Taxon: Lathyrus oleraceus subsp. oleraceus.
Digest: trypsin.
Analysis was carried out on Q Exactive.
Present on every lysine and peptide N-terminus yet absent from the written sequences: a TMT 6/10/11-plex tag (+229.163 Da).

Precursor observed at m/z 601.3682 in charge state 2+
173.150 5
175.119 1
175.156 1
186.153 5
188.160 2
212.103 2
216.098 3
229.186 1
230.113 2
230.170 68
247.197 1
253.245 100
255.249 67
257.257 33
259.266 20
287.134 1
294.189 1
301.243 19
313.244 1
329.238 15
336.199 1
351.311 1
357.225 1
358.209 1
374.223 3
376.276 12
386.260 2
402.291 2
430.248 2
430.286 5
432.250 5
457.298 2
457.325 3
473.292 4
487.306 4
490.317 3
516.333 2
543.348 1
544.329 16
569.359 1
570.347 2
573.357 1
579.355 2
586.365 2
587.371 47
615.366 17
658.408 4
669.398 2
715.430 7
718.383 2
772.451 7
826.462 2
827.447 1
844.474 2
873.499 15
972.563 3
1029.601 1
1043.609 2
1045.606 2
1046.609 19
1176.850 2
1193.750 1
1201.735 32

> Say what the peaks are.
230.170 -> whole tag, 587.371 -> y3, 1201.735 -> precursor, 301.243 -> a1, 615.366 -> b5, 544.329 -> b4, 873.499 -> y7, 329.238 -> b1, 376.276 -> y1, 715.430 -> y5, 772.451 -> y6, 430.286 -> b2, 487.306 -> b3, 473.292 -> y2-NH3, 658.408 -> y4, 490.317 -> y2, 216.098 -> int. TGG, 826.462 -> b7, 516.333 -> a4, 570.347 -> y3-NH3, 402.291 -> a2, 569.359 -> y3-H2O, 287.134 -> int. TGGA

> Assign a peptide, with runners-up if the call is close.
{"VTGGAPNK": 0.99}

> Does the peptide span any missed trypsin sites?
None present.